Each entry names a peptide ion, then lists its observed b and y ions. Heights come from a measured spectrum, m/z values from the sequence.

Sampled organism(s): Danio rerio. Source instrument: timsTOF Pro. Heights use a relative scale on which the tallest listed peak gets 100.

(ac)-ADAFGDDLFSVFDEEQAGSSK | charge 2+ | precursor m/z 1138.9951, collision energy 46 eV
300.119[94] b3; 378.198[67] y4; 447.187[19] b4; 449.235[97] y5;
504.209[61] b5; 577.294[75] y6; 619.236[13] b6; 706.337[52] y7;
734.263[55] b7; 835.379[36] y8; 847.347[64] b8; 950.406[15] y9;
994.415[75] b9; 1097.475[36] y10; 1196.543[16] y11; 1283.575[100] y12

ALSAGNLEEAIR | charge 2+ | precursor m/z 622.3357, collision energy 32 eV
272.160[41] b3; 288.203[31] y2; 343.198[28] b4; 359.240[42] y3;
400.219[93] b5; 488.283[78] y4; 514.262[66] b6; 617.325[86] y5;
627.346[46] b7; 730.409[68] y6; 844.452[66] y7; 901.474[72] y8;
956.468[22] b10; 972.511[65] y9; 1059.543[100] y10

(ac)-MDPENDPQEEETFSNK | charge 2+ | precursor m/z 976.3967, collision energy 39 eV
261.156[20] y2; 289.085[30] b2; 348.188[46] y3; 386.138[7] b3;
495.256[17] y4; 515.181[38] b4; 596.304[58] y5; 629.224[27] b5;
725.346[100] y6; 744.250[29] b6; 854.389[48] y7; 969.362[15] b8;
983.432[48] y8; 1208.543[14] y10; 1227.447[27] b10; 1323.570[16] y11

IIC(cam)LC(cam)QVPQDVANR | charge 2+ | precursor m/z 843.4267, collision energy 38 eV
227.175[19] b2; 289.162[10] y2; 360.199[35] y3; 387.206[47] b3;
459.267[19] y4; 500.290[11] b4; 574.294[8] y5; 660.321[13] b5;
702.353[21] y6; 788.379[11] b6; 799.406[100] y7; 887.448[21] b7;
898.474[17] y8; 984.501[4] b8; 1026.533[24] y9; 1186.563[16] y10;
1299.647[3] y11

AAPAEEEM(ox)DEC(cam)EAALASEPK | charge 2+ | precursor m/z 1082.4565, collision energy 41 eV
373.208[63] y3; 440.214[15] b5; 460.240[52] y4; 531.277[100] y5;
569.257[52] b6; 644.361[15] y6; 698.299[31] b7; 715.398[45] y7;
786.436[17] y8; 845.335[38] b8; 915.478[30] y9; 1089.404[15] b10;
1204.551[13] y11; 1595.656[13] y14

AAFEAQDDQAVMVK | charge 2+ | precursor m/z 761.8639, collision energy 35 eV
246.181[49] y2; 377.222[37] y3; 419.193[67] b4; 476.290[37] y4;
490.230[26] b5; 618.288[15] b6; 675.386[38] y6; 733.315[30] b7;
790.413[100] y7; 848.342[31] b8; 905.440[28] y8; 976.401[15] b9;
1033.498[25] y9; 1047.438[35] b10; 1104.535[25] y10; 1233.578[14] y11;
1277.547[48] b12

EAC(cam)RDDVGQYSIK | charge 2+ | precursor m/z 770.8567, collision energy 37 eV
260.197[82] y2; 347.229[74] y3; 510.292[100] y4; 517.219[83] b4;
632.246[72] b5; 638.351[14] y5; 695.372[34] y6; 747.273[60] b6;
794.441[38] y7; 846.341[29] b7; 903.362[66] b8; 909.468[15] y8;
1031.421[35] b9; 1194.484[15] b10; 1281.516[78] b11; 1340.626[35] y11;
1394.600[100] b12

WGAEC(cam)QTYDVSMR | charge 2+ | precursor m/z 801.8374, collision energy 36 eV
244.108[7] b2; 306.159[15] y2; 315.145[27] b3; 393.191[53] y3;
444.188[40] b4; 492.260[47] y4; 604.218[18] b5; 607.287[52] y5;
732.277[21] b6; 770.350[41] y6; 833.325[12] b7; 871.398[100] y7;
996.388[15] b8; 999.456[39] y8; 1111.415[9] b9; 1159.487[48] y9;
1210.483[5] b10; 1288.530[15] y10; 1297.515[1] b11; 1359.567[6] y11;
1416.588[9] y12; 1428.556[6] b12

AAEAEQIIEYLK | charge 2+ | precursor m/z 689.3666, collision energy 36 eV
260.197[38] y2; 272.124[36] b3; 343.161[19] b4; 423.260[37] y3;
472.204[19] b5; 552.303[100] y4; 600.262[4] b6; 665.387[56] y5;
713.346[21] b7; 778.471[57] y6; 826.430[13] b8; 906.529[18] y7;
955.473[15] b9; 1035.572[28] y8; 1106.609[23] y9; 1118.536[3] b10;
1235.652[18] y10

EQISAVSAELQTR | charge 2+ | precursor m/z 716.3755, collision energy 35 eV
258.108[100] b2; 276.167[25] y2; 371.193[39] b3; 404.225[33] y3;
458.225[30] b4; 517.309[28] y4; 529.262[11] b5; 628.330[20] b6;
646.352[11] y5; 715.362[26] b7; 717.389[36] y6; 786.399[18] b8;
804.421[17] y7; 903.489[9] y8; 915.442[19] b9; 974.527[11] y9;
1061.559[25] y10; 1174.643[5] y11